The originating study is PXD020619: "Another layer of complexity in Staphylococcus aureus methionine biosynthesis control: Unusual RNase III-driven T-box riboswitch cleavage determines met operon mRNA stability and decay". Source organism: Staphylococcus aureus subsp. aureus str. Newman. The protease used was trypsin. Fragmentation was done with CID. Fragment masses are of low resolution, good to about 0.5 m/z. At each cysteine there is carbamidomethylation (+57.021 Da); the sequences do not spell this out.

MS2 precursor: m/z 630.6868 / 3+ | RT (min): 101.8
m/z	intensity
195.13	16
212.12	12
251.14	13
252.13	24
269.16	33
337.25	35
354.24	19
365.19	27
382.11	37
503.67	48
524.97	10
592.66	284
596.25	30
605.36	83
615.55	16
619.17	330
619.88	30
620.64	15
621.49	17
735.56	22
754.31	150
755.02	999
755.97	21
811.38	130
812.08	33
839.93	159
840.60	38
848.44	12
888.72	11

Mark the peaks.
252.13: b3-NH3
269.16: b3
365.19: b4-NH3
382.11: b4
592.66: y16^3+
735.56: y6
755.02: y13^2+
811.38: y14^2+
839.93: y15^2+

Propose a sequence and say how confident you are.
NPGIPYTVSIIDEAVK(+8.01)R(+10.01)
Match probability: 0.99

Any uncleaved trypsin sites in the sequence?
Zero.

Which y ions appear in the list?
y6, y13, y14, y15 and y16.